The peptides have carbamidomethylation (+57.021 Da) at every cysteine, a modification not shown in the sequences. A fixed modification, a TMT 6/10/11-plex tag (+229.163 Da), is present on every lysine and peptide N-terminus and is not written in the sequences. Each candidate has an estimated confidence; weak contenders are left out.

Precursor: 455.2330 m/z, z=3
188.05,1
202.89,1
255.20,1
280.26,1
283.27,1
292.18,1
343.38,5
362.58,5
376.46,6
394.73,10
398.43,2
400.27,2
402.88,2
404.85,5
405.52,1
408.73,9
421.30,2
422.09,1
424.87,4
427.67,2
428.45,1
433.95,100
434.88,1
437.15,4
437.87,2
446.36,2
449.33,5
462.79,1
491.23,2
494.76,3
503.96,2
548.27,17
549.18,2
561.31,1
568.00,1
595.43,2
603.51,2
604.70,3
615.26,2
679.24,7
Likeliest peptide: NGMM(ox)HGDK
Match confidence: 0.50
Alternative assignments: NGM(ox)MHGDK (prob. 0.45)
Fragment annotation (top candidate):
- 343.38: y4 2+
- 408.73: b5 2+
- 437.15: b6 2+
- 491.23: y2
- 494.76: b7 2+
- 548.27: y3
- 549.18: y3 M+1
- 679.24: b4

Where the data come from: Source species: Mus musculus. Peptides were generated by digestion with trypsin. The fragmentation method was CID, and the measurements were made on Orbitrap Fusion Lumos. Fragments were measured at unit resolution, so match them within 0.5 m/z.